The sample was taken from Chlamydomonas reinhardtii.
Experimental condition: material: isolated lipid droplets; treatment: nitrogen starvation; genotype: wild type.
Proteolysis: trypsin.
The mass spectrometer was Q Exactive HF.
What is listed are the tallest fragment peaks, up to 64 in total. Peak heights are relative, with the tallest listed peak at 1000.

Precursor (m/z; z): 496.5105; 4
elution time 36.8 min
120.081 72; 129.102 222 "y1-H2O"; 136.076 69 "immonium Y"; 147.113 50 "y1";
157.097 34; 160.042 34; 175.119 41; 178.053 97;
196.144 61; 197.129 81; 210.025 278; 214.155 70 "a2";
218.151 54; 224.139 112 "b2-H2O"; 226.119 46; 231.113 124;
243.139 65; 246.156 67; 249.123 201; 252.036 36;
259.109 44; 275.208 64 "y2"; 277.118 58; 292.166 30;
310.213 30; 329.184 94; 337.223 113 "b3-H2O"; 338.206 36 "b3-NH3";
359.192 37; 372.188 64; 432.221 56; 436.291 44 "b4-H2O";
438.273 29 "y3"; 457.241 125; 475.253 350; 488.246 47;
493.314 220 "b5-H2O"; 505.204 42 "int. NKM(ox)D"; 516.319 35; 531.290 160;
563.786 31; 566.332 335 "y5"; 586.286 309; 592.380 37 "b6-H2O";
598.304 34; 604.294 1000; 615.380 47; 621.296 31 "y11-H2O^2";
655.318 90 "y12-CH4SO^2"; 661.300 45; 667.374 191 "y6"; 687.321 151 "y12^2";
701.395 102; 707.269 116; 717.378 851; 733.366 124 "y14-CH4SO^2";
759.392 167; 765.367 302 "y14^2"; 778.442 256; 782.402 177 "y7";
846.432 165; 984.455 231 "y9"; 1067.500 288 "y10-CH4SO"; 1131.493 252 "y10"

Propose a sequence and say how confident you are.
QLIVGVNKM(ox)DSDTAGYKK
Confidence in the match: 99%

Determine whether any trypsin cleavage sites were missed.
Missed after K8 and K17; count 2.

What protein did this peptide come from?
Elongation factor Tu, chloroplastic (CHLRE_12g498600v5, A0A2K3D3E1), residues 193 to 210; number of other genes with the same peptide: 2.

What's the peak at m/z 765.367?
The peak at m/z 765.367 belongs to y14^2, i.e. the last 14 residues (GVNKMDSDTAGYKK), charge 2+.

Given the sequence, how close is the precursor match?
Error in ppm: -0.7 (calculated m/z 496.5108).